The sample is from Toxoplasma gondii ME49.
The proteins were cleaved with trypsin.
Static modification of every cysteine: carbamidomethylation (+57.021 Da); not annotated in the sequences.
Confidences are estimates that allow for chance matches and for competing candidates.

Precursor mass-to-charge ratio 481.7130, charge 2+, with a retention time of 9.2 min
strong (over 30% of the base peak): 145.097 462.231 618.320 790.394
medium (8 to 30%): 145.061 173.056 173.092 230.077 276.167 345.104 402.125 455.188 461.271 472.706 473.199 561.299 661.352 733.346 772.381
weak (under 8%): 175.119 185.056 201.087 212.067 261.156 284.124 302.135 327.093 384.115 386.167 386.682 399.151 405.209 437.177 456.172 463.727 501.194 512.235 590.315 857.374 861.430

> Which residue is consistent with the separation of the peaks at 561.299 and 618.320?
A residue mass of 57.021, that of glycine (G), matches the observed gap of 57.021.

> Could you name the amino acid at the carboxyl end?
Arginine (R).

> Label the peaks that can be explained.
* 145.061 = a2
* 173.056 = b2
* 175.119 = y1
* 212.067 = b3-H2O
* 230.077 = b3
* 276.167 = y2
* 327.093 = b4-H2O
* 345.104 = b4
* 384.115 = b5-H2O
* 386.682 = y8-H2O²⁺
* 402.125 = b5
* 405.209 = y3
* 462.231 = y4
* 472.706 = prec-H2O²⁺
* 473.199 = prec-NH3²⁺
* 501.194 = b6
* 561.299 = y5
* 618.320 = y6
* 733.346 = y7

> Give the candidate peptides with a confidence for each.
#1 DGGDGVGETR (99%)

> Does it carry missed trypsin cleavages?
None.